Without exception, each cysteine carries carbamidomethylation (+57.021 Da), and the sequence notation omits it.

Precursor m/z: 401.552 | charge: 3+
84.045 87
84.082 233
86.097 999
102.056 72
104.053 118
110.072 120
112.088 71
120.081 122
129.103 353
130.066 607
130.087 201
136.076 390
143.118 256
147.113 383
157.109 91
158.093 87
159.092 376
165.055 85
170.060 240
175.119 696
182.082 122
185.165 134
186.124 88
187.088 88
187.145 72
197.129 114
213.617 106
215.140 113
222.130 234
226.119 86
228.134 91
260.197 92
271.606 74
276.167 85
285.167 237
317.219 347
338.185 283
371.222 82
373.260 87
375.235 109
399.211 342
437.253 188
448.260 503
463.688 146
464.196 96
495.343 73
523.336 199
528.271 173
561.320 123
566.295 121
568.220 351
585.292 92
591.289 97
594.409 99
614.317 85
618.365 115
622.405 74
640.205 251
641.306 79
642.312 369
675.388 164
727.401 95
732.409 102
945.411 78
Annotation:
147.113 y1
260.197 y2
317.219 y3
448.260 y4
618.365 y6
675.388 y7
732.409 y8
285.167 b2
528.271 b4
585.292 b5
642.312 b6
129.103 y1-H2O
130.087 y1-NH3
614.317 a6
228.134 internal-GGI
84.045 imm Q-NH3
84.082 imm K-NH3
86.097 imm L/I
104.053 imm M
112.088 imm R-NH3
159.092 imm W
Sequences that fit:
1) RQWGGGIMGIK [very strong, 99%]
Mods: none | Elemental formula: C53H87N17O13S | Calculated monoisotopic mass: 1201.6390 Da | Bonds covered: 9 of 10 | From protein: 60S ribosomal protein L8 (SMACR_03419, A0A8S8ZCL8) | Organism: Sordaria macrospora | Neutral mass: 1201.634 Da | Stretches of unproven order: R1-Q2

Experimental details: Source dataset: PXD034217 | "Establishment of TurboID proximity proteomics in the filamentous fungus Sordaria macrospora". Organism of origin: Sordaria macrospora. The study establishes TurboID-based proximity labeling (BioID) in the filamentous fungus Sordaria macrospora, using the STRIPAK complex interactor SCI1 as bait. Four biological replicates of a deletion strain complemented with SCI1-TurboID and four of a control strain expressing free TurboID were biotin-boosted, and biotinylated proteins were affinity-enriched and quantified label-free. Conditions of this sample: material: mycelium; medium: Sordaria Westergaard's medium with 50 nM biotin and 40 mg/L arginine; time: 4 days growth; treatment: biotin boost 10 µM, 30 min; extract: biotin affinity purification (Strep-Tactin). Digestion: trypsin. The data come from Q Exactive HF. Multiply charged fragments may be listed at their singly charged m/z, since the data were charge-deconvoluted.